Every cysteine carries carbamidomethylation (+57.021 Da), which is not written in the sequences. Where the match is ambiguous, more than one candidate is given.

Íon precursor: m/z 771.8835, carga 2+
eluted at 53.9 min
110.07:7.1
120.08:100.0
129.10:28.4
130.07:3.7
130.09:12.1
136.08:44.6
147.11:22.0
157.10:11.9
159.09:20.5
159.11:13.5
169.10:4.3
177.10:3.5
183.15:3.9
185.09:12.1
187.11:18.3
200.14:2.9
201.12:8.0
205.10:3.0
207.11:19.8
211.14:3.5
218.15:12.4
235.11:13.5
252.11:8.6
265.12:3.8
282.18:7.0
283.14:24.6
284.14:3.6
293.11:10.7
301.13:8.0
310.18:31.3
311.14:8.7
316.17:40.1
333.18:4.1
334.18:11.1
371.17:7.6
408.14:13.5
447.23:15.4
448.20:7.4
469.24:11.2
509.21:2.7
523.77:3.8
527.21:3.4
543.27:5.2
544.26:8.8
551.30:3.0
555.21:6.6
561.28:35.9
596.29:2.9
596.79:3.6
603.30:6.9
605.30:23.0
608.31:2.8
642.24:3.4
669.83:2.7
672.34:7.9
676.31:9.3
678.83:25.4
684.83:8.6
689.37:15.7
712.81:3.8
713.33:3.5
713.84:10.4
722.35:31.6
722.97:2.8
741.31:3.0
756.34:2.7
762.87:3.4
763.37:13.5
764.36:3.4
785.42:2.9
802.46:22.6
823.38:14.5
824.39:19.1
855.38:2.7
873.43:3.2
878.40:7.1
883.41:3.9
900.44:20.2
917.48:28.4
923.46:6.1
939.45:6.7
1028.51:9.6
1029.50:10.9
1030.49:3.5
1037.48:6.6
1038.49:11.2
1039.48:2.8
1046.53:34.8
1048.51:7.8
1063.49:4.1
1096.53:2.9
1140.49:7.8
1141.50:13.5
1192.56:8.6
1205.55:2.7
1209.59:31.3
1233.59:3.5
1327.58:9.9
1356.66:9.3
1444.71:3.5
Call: VSFYEDLKNHYK
Match confidence: near certain, 99%
Calculated mass: 1541.7514 Da
Mass error: +0.7 ppm
From protein: Multiple inositol polyphosphate phosphatase 1 (MINPP1, Q9UNW1)
Protein positions: 452-463
Observed mass: 1541.752 Da
Peaks accounted for: y1 = 147.11, y2 = 310.18, y3 = 447.23, y4 = 561.28, y5 = 689.37, y6 = 802.46, y7 = 917.48, y8 = 1046.53, y8 2+ = 523.77, y9 = 1209.59, y9 2+ = 605.30, y10 = 1356.66, y10 2+ = 678.83, y11 2+ = 722.35, b2 = 187.11, b3 = 334.18, b6 = 741.31, b9 = 1096.53, b10 = 1233.59, y1-H2O = 129.10, y1-NH3 = 130.09, y4-NH3 = 544.26, y8-H2O = 1028.51, y8-NH3 = 1029.50, y9-NH3 = 1192.56, y9-H2O 2+ = 596.29, y9-NH3 2+ = 596.79, y11-NH3 2+ = 713.84, b2-H2O = 169.10, b3-H2O = 316.17, a2 = 159.11, parent-H2O 2+ = 762.87, parent-NH3 2+ = 763.37, SF-CO internal = 207.11, SF internal = 235.11, NH internal = 252.11, YE-CO internal = 265.12, FY-CO internal = 283.14, YE internal = 293.11, HY internal = 301.13, FY internal = 311.14, YED internal = 408.14, SFYE internal = 527.21, FYED internal = 555.21, imm H = 110.07, imm F = 120.08, imm Y = 136.08

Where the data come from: Biological source: Homo sapiens. Fragmentation technique: HCD.